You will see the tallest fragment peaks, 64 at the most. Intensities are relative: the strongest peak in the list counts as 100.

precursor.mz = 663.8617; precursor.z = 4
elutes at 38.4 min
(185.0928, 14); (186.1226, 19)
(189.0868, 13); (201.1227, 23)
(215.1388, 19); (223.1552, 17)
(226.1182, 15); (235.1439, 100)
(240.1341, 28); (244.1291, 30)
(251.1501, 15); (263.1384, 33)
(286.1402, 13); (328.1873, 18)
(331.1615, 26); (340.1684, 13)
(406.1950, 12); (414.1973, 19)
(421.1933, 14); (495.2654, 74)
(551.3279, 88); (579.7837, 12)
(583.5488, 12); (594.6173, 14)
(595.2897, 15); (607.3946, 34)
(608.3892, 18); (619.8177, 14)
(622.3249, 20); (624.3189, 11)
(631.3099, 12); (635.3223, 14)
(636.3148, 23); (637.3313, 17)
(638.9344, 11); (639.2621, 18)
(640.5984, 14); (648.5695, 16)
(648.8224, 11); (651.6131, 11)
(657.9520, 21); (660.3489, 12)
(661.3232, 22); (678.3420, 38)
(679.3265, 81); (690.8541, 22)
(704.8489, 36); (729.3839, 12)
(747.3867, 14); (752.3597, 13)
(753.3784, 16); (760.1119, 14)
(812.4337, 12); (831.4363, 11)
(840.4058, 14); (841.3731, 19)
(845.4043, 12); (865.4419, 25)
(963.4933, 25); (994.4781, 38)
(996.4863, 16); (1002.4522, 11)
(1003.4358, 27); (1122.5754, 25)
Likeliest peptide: YVEKGTQGKIVDLVKELDRDTVF
Certainty: 90%
Also possible: -
Molecular formula: C119H194N30O38; Matched intensity: 26%; Bond coverage: 7 of 22; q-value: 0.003; From protein: Alpha-1-antitrypsin (SERPINA1, P01009); Position in protein: 184-206; Order not fixed by the main ion series: Y1-V2, E3-T6, Q7-V14, R19-F23
Assignments:
(185.0928, 14) "?"; (186.1226, 19) "?"
(189.0868, 13) "?"; (201.1227, 23) "?"
(215.1388, 19) "?"; (223.1552, 17) "?"
(226.1182, 15) "?"; (235.1439, 100) "a2"
(240.1341, 28) "?"; (244.1291, 30) "?"
(251.1501, 15) "?"; (263.1384, 33) "b2"
(286.1402, 13) "?"; (328.1873, 18) "internal IVD"
(331.1615, 26) "b6-NH3²⁺"; (340.1684, 13) "?"
(406.1950, 12) "?"; (414.1973, 19) "?"
(421.1933, 14) "?"; (495.2654, 74) "?"
(551.3279, 88) "?"; (579.7837, 12) "?"
(583.5488, 12) "?"; (594.6173, 14) "?"
(595.2897, 15) "?"; (607.3946, 34) "?"
(608.3892, 18) "?"; (619.8177, 14) "?"
(622.3249, 20) "?"; (624.3189, 11) "?"
(631.3099, 12) "?"; (635.3223, 14) "?"
(636.3148, 23) "?"; (637.3313, 17) "y5"
(638.9344, 11) "?"; (639.2621, 18) "?"
(640.5984, 14) "?"; (648.5695, 16) "?"
(648.8224, 11) "?"; (651.6131, 11) "?"
(657.9520, 21) "?"; (660.3489, 12) "?"
(661.3232, 22) "b6-NH3"; (678.3420, 38) "b6"
(679.3265, 81) "?"; (690.8541, 22) "?"
(704.8489, 36) "?"; (729.3839, 12) "?"
(747.3867, 14) "?"; (752.3597, 13) "y6"
(753.3784, 16) "?"; (760.1119, 14) "?"
(812.4337, 12) "?"; (831.4363, 11) "?"
(840.4058, 14) "?"; (841.3731, 19) "?"
(845.4043, 12) "b8-H2O"; (865.4419, 25) "y7"
(963.4933, 25) "?"; (994.4781, 38) "y8"
(996.4863, 16) "?"; (1002.4522, 11) "?"
(1003.4358, 27) "?"; (1122.5754, 25) "y9"

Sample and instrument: Species sampled: Homo sapiens. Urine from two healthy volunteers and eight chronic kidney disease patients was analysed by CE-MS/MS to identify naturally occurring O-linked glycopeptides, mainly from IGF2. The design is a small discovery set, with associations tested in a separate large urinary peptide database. Was there a digestion step? No, the peptides were measured without protease treatment.